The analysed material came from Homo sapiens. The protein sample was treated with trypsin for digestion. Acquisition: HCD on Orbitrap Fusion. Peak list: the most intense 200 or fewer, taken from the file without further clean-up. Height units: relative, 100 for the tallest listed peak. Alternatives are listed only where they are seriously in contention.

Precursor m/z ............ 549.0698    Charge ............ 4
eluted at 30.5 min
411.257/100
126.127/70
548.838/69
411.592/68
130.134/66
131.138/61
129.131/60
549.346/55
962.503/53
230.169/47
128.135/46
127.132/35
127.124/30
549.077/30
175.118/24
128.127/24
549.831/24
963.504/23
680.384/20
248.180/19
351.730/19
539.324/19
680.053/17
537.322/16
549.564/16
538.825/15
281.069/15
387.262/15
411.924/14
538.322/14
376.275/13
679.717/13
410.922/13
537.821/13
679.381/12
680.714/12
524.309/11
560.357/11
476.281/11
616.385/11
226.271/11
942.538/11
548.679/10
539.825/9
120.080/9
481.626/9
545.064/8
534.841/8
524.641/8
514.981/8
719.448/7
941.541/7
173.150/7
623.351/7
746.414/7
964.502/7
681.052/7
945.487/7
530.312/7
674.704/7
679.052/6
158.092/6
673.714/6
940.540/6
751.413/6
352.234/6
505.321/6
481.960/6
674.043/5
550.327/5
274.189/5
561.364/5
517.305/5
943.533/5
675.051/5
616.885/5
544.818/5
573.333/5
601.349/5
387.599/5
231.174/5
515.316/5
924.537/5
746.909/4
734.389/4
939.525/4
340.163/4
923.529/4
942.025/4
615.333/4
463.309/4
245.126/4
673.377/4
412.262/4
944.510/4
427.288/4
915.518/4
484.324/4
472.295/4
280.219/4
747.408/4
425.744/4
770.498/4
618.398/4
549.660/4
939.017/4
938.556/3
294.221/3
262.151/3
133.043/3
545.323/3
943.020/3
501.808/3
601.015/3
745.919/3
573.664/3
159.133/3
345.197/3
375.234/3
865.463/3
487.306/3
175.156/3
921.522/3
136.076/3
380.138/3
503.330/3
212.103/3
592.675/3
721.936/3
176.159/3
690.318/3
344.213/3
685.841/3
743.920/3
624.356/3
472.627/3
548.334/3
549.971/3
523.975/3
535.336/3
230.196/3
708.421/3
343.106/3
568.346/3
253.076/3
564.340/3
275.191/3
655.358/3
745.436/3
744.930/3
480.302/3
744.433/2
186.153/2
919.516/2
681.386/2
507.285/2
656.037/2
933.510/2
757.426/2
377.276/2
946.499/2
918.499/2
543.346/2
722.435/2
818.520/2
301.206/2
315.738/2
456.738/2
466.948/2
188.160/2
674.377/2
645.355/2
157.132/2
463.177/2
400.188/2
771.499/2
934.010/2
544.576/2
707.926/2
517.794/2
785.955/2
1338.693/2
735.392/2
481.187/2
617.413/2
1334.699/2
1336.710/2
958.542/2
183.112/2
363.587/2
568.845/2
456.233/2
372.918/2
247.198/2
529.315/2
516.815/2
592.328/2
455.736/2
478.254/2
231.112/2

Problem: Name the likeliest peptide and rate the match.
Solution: (+229.16)-K(+229.16)DGK(+229.16)DPNQFTISR
Chance of being right: 0.99

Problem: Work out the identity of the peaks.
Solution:
411.26 → b5³⁺
126.13 → reporter ion
411.59 → b5³⁺ isotope
130.13 → reporter ion
131.14 → reporter ion
129.13 → reporter ion
962.50 → y8
230.17 → tag ion
128.14 → reporter ion
127.13 → reporter ion
127.12 → reporter ion
175.12 → y1
128.13 → reporter ion
963.50 → y8 isotope
351.73 → b2²⁺
411.92 → b5³⁺ 2nd isotope
524.31 → b8³⁺
476.28 → y4
616.39 → b5²⁺
120.08 → imm(F)
481.63 → b7³⁺
545.06 → precursor-NH3⁴⁺ isotope
524.64 → b8³⁺ isotope
623.35 → y5
746.41 → y11²⁺
964.50 → y8 2nd isotope
945.49 → y8-NH3
530.31 → int DGK(+229.16)
158.09 → y1-NH3
673.71 → b12³⁺
751.41 → y6
352.23 → b2²⁺ isotope
481.96 → b7³⁺ isotope
674.04 → b12³⁺ isotope
616.89 → b5²⁺ isotope
544.82 → precursor-NH3⁴⁺
573.33 → b9³⁺
231.17 → tag ion isotope
746.91 → y11²⁺ isotope
734.39 → y6-NH3
340.16 → int PNQ
245.13 → y2-NH3
412.26 → b5³⁺ 3rd isotope
944.51 → y8-H2O
747.41 → y11²⁺ 2nd isotope
294.22 → b1²⁺
262.15 → y2
573.66 → b9³⁺ isotope
375.23 → y3
865.46 → y7
212.10 → int PN
721.94 → b7²⁺
624.36 → y5 isotope
946.50 → y8-NH3 isotope
722.44 → b7²⁺ isotope
674.38 → b12³⁺ 2nd isotope
544.58 → precursor-H2O⁴⁺
785.96 → b8²⁺
735.39 → y6-NH3 isotope
372.92 → b4³⁺